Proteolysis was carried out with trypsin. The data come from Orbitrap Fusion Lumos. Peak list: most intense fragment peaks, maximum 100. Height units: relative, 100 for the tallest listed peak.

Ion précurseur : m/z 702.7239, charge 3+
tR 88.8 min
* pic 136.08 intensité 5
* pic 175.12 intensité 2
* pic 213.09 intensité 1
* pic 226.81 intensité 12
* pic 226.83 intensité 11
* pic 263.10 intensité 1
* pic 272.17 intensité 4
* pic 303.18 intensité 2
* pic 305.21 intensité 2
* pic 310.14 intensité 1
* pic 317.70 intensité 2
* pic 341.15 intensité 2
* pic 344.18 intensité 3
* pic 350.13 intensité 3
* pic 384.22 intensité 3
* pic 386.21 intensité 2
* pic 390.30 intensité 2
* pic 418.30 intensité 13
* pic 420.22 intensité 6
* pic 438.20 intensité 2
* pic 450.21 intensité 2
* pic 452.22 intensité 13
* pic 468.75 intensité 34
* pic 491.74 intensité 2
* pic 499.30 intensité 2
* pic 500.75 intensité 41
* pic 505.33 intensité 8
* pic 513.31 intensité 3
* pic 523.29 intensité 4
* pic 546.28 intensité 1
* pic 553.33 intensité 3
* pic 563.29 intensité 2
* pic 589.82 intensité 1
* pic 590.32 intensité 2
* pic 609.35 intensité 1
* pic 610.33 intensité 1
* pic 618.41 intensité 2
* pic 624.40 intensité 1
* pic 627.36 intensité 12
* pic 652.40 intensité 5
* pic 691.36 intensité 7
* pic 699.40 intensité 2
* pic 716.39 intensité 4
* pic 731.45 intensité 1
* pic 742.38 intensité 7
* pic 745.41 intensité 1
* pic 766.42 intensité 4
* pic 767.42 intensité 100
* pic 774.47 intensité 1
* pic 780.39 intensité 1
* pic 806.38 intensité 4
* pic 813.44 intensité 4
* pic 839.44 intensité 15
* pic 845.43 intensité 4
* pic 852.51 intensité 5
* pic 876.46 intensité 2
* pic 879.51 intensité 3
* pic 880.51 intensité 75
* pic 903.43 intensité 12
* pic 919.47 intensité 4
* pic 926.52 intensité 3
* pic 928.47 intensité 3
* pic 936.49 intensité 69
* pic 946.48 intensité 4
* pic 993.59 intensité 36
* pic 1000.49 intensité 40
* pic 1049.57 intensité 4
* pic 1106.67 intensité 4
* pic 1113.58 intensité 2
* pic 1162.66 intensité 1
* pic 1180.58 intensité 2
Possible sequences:
* [+304.2071]-LSFDILIPPDQIM[+15.9949]GAR	confident
Mods: a TMTpro tag on the N-terminus and oxidation on M13; Formula: C89[13C]7H157N21[15N]2O27S; Calculated mass: 2105.1516 Da; Cleavages seen: 14 of 15; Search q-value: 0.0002; Observed mass: 2105.150 Da; Stretches of unproven order: G14-A15
Explained peaks: y1 at 175.12; y3 at 303.18; y4 at 450.21; y5 at 563.29; y6 at 691.36; y7 at 806.38; y8 at 903.43; y8²⁺ at 452.22; y9 at 1000.49; y9²⁺ at 500.75; y10 at 1113.58; b1 at 418.30; b2 at 505.33; b3 at 652.40; b4 at 767.42; b5 at 880.51; b6 at 993.59; b7 at 1106.67; y4-CH4SO at 386.21; y5-CH4SO at 499.30; y5-NH3 at 546.28; y6-CH4SO at 627.36; y7-CH4SO at 742.38; y8-CH4SO at 839.44; y8-CH4SO²⁺ at 420.22; y9-CH4SO at 936.49; y9-CH4SO²⁺ at 468.75; y9-H2O²⁺ at 491.74; y10-CH4SO at 1049.57; y11-CH4SO at 1162.66; a1 at 390.30; a3 at 624.40; a5 at 852.51; int PD at 213.09; int FD at 263.10; int PPD at 310.14; int PDQ at 341.15; int SFD at 350.13; int PPDQ at 438.20; tag ion at 305.21